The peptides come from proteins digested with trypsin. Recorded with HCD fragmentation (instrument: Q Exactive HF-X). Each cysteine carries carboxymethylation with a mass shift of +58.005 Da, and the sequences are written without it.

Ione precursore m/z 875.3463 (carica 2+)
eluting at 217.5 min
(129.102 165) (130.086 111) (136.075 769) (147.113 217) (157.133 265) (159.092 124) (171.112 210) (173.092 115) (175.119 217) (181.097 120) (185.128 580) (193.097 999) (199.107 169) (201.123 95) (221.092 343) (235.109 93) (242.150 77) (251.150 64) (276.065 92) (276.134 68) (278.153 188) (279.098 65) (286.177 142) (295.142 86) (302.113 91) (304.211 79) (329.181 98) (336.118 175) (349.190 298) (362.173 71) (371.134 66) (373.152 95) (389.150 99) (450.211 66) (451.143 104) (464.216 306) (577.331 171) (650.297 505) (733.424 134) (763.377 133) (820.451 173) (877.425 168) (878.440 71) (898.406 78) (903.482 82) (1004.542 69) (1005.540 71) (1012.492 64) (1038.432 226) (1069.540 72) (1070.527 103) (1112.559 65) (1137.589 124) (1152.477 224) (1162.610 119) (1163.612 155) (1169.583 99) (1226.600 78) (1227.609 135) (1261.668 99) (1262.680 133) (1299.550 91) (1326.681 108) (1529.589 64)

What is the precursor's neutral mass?
It is 1748.678 Da, since (m/z − 1.00728) × 2 gives that value.

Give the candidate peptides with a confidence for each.
GYDDFNCNIWDAMK
Chance of being right: 0.99
Other contenders: none in contention

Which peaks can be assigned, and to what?
y_1 (147.11); y_2 (278.15); y_3 (349.19); y_4 (464.22); y_5 (650.30); y_6 (763.38); y_7 (877.43); y_8 (1038.43); y_9 (1152.48); y_10 (1299.55); y_12 (1529.59); b_2 (221.09); b_3 (336.12); b_4 (451.14); y_1-H2O (129.10); y_1-NH3 (130.09); a_2 (193.10); internal NC (276.07); internal YD (279.10); internal WD (302.11); internal WDA (373.15); internal CNI (389.15); Y immonium (136.08); W immonium (159.09)

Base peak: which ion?
The peak at m/z 193.097 belongs to a_2, i.e. the first 2 residues (GY), charge 1+, minus CO.

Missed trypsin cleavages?
No missed cleavages.

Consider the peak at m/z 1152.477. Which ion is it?
Assignment for m/z 1152.477: y_9, i.e. the last 9 residues (NCNIWDAMK), charge 1+.